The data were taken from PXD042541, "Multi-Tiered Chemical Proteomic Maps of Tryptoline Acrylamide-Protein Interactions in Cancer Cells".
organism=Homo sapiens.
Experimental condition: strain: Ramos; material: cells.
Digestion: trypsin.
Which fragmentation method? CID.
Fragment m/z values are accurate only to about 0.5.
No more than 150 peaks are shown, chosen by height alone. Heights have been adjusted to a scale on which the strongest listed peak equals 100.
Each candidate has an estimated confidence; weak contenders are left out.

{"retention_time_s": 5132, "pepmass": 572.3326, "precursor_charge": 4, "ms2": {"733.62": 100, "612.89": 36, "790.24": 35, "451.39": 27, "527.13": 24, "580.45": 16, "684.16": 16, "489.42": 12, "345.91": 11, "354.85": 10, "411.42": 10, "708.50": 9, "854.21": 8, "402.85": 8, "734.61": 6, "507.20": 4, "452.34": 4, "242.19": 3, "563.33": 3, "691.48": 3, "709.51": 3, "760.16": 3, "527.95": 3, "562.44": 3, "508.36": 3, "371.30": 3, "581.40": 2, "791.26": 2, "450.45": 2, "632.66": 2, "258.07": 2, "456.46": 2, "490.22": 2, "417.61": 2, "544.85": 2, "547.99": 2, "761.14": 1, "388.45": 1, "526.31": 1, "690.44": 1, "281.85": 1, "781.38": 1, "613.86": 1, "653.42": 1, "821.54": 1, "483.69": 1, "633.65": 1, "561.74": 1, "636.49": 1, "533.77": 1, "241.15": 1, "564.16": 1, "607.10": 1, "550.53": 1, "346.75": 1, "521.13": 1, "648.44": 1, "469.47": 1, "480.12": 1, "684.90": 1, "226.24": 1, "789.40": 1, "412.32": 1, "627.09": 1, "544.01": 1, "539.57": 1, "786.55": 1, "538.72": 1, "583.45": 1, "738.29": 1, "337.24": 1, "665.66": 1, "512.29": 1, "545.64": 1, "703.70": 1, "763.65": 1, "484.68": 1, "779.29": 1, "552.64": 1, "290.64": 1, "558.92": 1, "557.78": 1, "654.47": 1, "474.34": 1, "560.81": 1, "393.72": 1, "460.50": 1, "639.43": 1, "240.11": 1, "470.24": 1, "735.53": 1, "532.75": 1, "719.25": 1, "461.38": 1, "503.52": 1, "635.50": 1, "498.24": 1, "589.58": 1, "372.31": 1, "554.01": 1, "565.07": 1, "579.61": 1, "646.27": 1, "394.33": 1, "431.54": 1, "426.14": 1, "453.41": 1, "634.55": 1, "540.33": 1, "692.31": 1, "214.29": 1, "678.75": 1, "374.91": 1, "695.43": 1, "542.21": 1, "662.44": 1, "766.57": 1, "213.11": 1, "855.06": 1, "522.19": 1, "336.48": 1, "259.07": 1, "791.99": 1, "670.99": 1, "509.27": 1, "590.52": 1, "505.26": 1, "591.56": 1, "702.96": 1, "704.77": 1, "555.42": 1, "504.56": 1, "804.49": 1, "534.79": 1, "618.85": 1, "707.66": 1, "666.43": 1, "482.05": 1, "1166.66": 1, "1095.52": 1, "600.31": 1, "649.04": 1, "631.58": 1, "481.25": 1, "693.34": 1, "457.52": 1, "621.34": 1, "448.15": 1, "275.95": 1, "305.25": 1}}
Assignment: (+304.21)-NQEQMK(+304.21)PLEEK(+304.21)
Confidence: 80%
Also possible: other, probability 20%
Neutral mass: 2285.301 Da
Ions assigned: y(1) 451.39; y(1) M+1 452.34; y(7)-H2O+++ or y(7)-NH3+++ 489.42; y(2)-H2O 562.44; y(2)-NH3 563.33; y(2)-NH3 M+1 564.16; y(2) 580.45; y(2) M+1 581.40; b(6)++ 684.16; y(3)-H2O 691.48; y(3)-H2O M+1 692.31; b(9)++ 854.21